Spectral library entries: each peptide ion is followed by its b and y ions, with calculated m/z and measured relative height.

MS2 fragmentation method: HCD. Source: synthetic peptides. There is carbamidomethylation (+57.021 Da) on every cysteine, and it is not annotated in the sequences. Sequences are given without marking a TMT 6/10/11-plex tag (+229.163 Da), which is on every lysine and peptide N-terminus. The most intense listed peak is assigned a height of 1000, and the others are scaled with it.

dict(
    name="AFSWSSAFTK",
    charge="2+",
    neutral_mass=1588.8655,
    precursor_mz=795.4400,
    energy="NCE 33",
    productMz=np.array([301.207, 376.276, 448.276, 477.323, 535.308, 624.392, 695.429, 721.387, 782.461, 808.419, 869.493, 895.451, 966.488, 1055.572, 1113.557, 1142.604, 1214.604, 1289.673]),
    int=np.array([1000, 580, 560, 450, 510, 310, 200, 200, 280, 200, 350, 110, 170, 170, 130, 210, 60, 150]),
    annotation=["b1+", "y1+", "b2+", "y2+", "b3+", "y3+", "y4+", "b4+", "y5+", "b5+", "y6+", "b6+", "b7+", "y7+", "b8+", "y8+", "b9+", "y9+"]
)

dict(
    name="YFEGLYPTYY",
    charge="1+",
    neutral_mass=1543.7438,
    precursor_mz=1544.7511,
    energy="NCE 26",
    productMz=np.array([393.234, 540.302, 543.245, 669.345, 706.308, 726.366, 839.450, 1002.513, 1099.566, 1200.614, 1363.677]),
    int=np.array([30, 30, 50, 110, 30, 90, 440, 1000, 20, 80, 100]),
    annotation=["b1+", "b2+", "y4+", "b3+", "y5+", "b4+", "b5+", "b6+", "b7+", "b8+", "b9+"]
)

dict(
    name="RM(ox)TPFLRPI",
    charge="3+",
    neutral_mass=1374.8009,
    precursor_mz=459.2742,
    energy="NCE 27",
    productMz=np.array([193.639, 229.155, 249.674, 267.157, 317.681, 371.734, 385.256, 386.271, 439.741, 496.283, 498.340, 574.334, 645.408, 742.461, 843.509]),
    int=np.array([256, 744, 47, 372, 349, 419, 116, 70, 256, 116, 442, 140, 256, 1000, 233]),
    annotation=["b1++", "y2+", "y4++", "b2++", "b3++", "y6++", "y3+", "b1+", "b5++", "b6++", "y4+", "b7++", "y5+", "y6+", "y7+"]
)

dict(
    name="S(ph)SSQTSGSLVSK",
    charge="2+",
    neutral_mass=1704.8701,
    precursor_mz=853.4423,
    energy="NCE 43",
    productMz=np.array([376.276, 397.169, 463.308, 562.376, 675.460, 762.492, 819.514, 906.546, 1007.593, 1222.684]),
    int=np.array([650, 150, 1000, 390, 150, 90, 160, 90, 80, 30]),
    annotation=["y1+", "b1+", "y2+", "y3+", "y4+", "y5+", "y6+", "y7+", "y8+", "y10+"]
)